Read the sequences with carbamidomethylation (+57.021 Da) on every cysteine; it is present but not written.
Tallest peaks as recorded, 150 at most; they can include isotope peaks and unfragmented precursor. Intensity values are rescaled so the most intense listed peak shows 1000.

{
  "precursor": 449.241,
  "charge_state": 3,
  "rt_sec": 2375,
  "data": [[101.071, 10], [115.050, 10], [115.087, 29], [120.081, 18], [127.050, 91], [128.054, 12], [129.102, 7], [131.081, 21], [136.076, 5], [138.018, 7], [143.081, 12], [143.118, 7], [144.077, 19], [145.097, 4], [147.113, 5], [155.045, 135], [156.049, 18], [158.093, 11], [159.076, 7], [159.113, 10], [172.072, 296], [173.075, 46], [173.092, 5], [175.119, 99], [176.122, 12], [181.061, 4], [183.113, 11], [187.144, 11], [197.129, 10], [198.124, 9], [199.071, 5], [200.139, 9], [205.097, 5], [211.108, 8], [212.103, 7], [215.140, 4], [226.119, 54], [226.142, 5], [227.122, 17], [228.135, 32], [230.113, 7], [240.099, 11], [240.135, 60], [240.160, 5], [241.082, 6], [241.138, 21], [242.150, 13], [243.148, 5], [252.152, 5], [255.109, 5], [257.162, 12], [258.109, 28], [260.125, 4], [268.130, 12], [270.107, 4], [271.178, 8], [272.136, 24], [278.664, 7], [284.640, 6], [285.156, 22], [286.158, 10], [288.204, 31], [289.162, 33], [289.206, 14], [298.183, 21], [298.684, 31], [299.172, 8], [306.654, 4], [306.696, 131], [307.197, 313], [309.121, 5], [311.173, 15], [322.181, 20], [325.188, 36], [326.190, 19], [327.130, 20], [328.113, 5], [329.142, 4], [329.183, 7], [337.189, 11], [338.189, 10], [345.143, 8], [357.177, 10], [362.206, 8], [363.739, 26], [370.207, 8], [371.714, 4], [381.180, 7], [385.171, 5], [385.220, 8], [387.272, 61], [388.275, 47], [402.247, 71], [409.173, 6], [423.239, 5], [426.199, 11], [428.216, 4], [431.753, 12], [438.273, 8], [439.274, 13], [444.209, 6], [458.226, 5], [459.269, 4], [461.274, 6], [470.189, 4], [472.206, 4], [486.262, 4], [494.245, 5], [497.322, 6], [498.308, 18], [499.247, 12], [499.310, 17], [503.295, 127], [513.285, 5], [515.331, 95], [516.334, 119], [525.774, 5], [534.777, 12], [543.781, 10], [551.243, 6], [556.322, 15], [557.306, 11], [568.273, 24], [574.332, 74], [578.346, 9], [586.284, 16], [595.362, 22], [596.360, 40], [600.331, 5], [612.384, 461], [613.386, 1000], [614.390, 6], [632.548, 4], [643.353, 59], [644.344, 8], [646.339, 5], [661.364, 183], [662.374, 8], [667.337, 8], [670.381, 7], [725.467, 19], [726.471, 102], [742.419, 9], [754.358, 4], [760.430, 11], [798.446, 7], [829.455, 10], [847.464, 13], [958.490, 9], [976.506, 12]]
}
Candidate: AAVQESVSATLNR
ID confidence: high
Monoisotopic mass: 1344.6997 Da
Explained intensity: 21%
Bonds covered: 11 of 12
Precursor neutral mass: 1344.701 Da
Order not fixed by the main ion series: none
Annotated peaks: 175.12 -> y1 +R; 289.16 -> y2 +N; 402.25 -> y3 +L; 503.30 -> y4 +T; 252.15 -> y4(2+); 574.33 -> y5 +A; 661.36 -> y6 +S; 760.43 -> y7 +V; 847.46 -> y8 +S; 976.51 -> y9 +E; 143.08 -> b2 +AA; 242.15 -> b3 +V; 370.21 -> b4 +Q; 499.25 -> b5 +E; 586.28 -> b6 +S; 158.09 -> y1-17; 272.14 -> y2-17; 385.22 -> y3-17; 243.15 -> y4-18(2+); 556.32 -> y5-18; 557.31 -> y5-17; 278.66 -> y5-18(2+); 643.35 -> y6-18; 322.18 -> y6-18(2+); 742.42 -> y7-18; 371.71 -> y7-18(2+); 829.46 -> y8-18; 958.49 -> y9-18; 543.78 -> y10-18(2+); 568.27 -> b6-18; 667.34 -> b7-18; 115.09 -> a2; 260.13 -> internal SAT; 299.17 -> internal AVQ; 311.17 -> internal TLN-18; 327.13 -> internal QES-18; 329.18 -> internal TLN; 345.14 -> internal QES; 357.18 -> internal VQE; 428.22 -> internal AVQE; 444.21 -> internal VQES; 101.07 -> imm. Q; 176.12 -> y1 iso1
Probably co-isolated: GNLPQVIR, 2+, precursor 448.77. Ions: 172.07 -> b2; 285.16 -> b3; 288.20 -> y2; 387.27 -> y3; 515.33 -> y4; 612.38 -> y5; 725.47 -> y6

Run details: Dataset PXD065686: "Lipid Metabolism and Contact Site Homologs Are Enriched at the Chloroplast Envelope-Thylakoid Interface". The sample was taken from Lathyrus oleraceus. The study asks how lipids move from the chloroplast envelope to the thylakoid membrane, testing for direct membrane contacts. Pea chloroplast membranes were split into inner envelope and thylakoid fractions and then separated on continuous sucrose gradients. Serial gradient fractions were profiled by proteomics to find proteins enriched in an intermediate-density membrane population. Sample conditions: material: chloroplast membrane fraction; extract: sucrose gradient membrane fraction, in-gel tryptic digest. The proteins had been digested by trypsin. Instrument of acquisition: Orbitrap Eclipse.